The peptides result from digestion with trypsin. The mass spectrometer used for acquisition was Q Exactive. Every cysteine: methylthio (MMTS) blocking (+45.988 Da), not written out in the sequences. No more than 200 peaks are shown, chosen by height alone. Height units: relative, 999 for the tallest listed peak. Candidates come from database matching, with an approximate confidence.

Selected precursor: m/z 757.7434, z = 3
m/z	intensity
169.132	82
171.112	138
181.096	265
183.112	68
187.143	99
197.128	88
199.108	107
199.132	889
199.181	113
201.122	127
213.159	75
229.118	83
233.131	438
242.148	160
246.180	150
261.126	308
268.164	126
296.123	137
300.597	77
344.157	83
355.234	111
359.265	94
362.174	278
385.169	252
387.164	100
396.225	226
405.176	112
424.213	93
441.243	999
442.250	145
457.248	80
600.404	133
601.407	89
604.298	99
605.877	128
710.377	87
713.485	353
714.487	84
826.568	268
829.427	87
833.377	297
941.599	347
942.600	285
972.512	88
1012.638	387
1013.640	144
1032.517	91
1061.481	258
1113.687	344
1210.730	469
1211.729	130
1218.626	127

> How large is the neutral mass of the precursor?
The neutral mass is 2270.208 Da, from (m/z − 1.00728) × 3.

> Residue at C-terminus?
Lysine, K.

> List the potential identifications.
M(ox)LTLENDIDPTADLLQLLVK (prob. 0.99)

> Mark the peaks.
171.11 = internal PT-CO, 181.10 = internal PT-H2O, 197.13 = b2-CH4SO+, 199.11 = internal PT, 201.12 = internal DI-CO, 213.16 = internal LV, 229.12 = internal DI, 233.13 = a2+, 242.15 = internal LQ, 246.18 = y2+, 261.13 = b2+, 344.16 = b3-H2O+, 355.23 = internal LLQ, 359.27 = y3+, 362.17 = b3+, 385.17 = internal DPTA, 457.25 = b4-H2O+, 600.40 = y5+, 601.41 = y5+ isotope, 604.30 = b5+, 605.88 = y11++, 713.49 = y6+, 714.49 = y6+ isotope, 826.57 = y7+, 833.38 = b7+, 941.60 = y8+, 942.60 = y8+ isotope, 1012.64 = y9+, 1013.64 = y9+ isotope, 1061.48 = b9+, 1113.69 = y10+, 1210.73 = y11+, 1211.73 = y11+ isotope

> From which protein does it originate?
Rho-GTPase-activating protein RGD2 (RGD2, P43556), residues 429 to 448.

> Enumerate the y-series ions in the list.
y2, y3, y5, y6, y7, y8, y9, y10 and y11.